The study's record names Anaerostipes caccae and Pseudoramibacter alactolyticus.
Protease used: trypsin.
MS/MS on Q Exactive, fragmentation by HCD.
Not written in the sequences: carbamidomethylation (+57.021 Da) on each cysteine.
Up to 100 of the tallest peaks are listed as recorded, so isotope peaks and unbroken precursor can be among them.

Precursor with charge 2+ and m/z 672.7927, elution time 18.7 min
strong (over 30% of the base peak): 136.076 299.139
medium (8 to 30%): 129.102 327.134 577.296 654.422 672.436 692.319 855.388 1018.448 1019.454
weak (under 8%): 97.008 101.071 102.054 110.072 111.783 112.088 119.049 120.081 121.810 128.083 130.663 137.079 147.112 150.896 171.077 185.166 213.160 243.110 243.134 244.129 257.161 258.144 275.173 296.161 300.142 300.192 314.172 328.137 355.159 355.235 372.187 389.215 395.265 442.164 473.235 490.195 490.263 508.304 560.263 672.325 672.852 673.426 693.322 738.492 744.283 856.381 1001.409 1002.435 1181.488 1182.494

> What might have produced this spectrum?
YYYYDSTNQK (99%)

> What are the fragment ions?
y1: 147.112
y2: 275.173
y3: 389.215
y4: 490.263
y5: 577.296
y6: 692.319
y7: 855.388
y8: 1018.448
b2: 327.134
b3: 490.195
y1-H2O: 129.102
y2-H2O: 257.161
y2-NH3: 258.144
y3-NH3: 372.187
y4-NH3: 473.235
y5-NH3: 560.263
y8-NH3: 1001.409
a2: 299.139
internal NQ: 243.110
internal YYD: 442.164
imm. Q: 101.071
imm. Y: 136.076
imm. Y iso1: 137.079
a2 iso1: 300.142
b2 iso1: 328.137
y6 iso1: 693.322
y8 iso1: 1019.454